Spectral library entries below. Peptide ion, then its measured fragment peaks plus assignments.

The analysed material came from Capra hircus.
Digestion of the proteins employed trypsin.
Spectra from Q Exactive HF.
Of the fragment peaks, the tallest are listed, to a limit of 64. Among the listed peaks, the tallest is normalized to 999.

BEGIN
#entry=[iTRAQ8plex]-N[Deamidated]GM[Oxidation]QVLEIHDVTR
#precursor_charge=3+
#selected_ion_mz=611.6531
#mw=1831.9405
#M/Z	norm. int.	Ion
101.071	296	Imm-Q
102.055	80	Imm-E
110.071	999	Imm-H
136.076	66
139.086	73
141.091	120
143.110	70
145.101	99
147.109	150
153.108	97
157.097	64
158.093	59	y1-NH3
159.104	114
163.112	116
166.061	51
175.119	284	y1
183.113	88
200.139	52
201.182	205
203.184	123
205.191	56
219.192	140
221.194	116
251.151	69	int(IH)
253.094	176	int(HD)
257.647	72
259.141	57	y2-NH3
276.166	77	y2
288.201	76
289.164	232
305.209	151
312.651	189
314.164	288	y5(2+)
321.162	159
344.681	172
366.178	56	int(IHD)
371.702	94
375.235	355	y3
420.237	384	b1
426.219	54	y7-H2O(2+)
451.314	109
473.234	57	y4-NH3
477.260	540	b2
490.261	376	y4
495.220	58	int(EIHD)
532.297	52	y9-H2O(2+)
547.334	55
560.296	143	b3-CH4SO
608.301	79
624.291	301	b3
627.322	398	y5
660.360	59
688.356	230	b4-CH4SO
707.374	57
724.358	66	a4
740.405	359	y6
752.350	334	b4
787.419	125
851.427	177	b5
869.447	385	y7
902.485	66
982.531	447	y8
1029.554	58	b7-CH4SO
1081.602	113	y9
END
Assignment confidence: 99%

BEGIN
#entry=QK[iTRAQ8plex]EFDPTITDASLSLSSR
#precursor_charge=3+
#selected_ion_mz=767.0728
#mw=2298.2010
#M/Z	norm. int.	Ion
101.071	154	a1
102.055	137	Imm-E
110.071	999
129.102	96
136.076	231
139.086	163
141.094	205
143.102	266
145.101	360
147.109	279
149.116	115
153.107	117
157.098	83
159.104	186
163.096	88
163.112	342
167.093	110
171.113	308
175.119	244	y1
181.098	251
187.145	105
191.106	296
199.108	213
201.178	856
203.184	227
205.191	213
219.189	675
221.194	286
223.202	166
227.423	221
258.181	95
305.208	355
314.137	84	int(DPT)
323.218	184
332.154	86	y3-NH3
335.181	82
336.699	92	b3-H2O(2+)
451.310	292
456.758	108
461.297	97
467.747	194	b5-H2O(2+)
508.337	89
533.290	119
544.335	188	b2-NH3
549.296	226	y5
605.389	89
614.380	118
623.839	95	b8-NH3(2+)
662.388	152	y6
673.382	192	b3-NH3
674.365	160	y13(2+)
687.864	128
688.356	332
730.900	89
731.411	114	y7-H2O
744.897	175
749.412	338	y7
820.454	410	y8
935.482	505	y9
952.503	206	b5
1036.525	462	y10
1115.563	82
1149.613	142	y11
1347.718	84	y13
END
Assignment confidence: 99%